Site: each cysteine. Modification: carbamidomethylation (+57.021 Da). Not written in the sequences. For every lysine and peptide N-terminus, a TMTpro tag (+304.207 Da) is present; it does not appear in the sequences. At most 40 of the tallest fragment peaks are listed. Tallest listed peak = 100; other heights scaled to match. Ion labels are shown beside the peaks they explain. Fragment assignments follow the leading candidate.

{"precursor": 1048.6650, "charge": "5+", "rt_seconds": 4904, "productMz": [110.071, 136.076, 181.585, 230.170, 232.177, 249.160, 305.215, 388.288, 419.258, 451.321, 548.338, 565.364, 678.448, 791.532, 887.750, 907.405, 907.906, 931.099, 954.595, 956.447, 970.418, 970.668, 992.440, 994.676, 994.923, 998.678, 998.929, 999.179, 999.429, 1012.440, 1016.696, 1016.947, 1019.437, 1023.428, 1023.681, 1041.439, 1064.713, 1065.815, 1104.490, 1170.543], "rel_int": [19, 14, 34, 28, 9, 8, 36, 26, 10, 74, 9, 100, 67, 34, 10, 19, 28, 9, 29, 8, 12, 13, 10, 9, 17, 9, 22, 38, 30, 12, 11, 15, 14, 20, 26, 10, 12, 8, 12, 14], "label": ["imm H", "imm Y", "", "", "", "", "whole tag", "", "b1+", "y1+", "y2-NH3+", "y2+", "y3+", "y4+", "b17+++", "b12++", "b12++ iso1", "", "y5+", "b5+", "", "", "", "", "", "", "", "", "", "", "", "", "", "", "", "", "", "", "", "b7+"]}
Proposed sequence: NYNMEVDRNEEDNKGEDES(+79.97)DT(+79.97)HDEHGEDNVYLLNK
Conf.: probable, 85%
Runners-up: none in contention
Modified residues: phosphorylation on S19 and phosphorylation on T21; Formula: C193[13C]21H329N53[15N]6O87P2S; Calculated monoisotopic mass: 5238.2856 Da; Precursor mass error: +0.6 ppm; Explained intensity: 53%; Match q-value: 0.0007; Protein match: SCD domain-containing protein (PF3D7_1456500, Q8IKR4); Position in protein: 1263-1297; Taxon: Plasmodium falciparum; Measured neutral mass: 5238.289 Da

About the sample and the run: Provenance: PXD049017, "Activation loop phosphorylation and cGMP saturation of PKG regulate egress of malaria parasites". The sample originates from Plasmodium falciparum 3D7. Sample conditions: strain: 3D7; material: schizonts; treatment: compound 2 for 2 h then washout for 15 min; extract: phosphopeptides (SMOAC TiO2 and Fe-NTA), high pH reversed-phase fraction; tmt mix: PKG-GFP control, pkg T695A and pkg T695E lines (rapamycin treated), 3 biological x 2 technical replicates; fraction: 4. The peptides result from digestion with trypsin. Which instrument and fragmentation? Orbitrap Eclipse and HCD.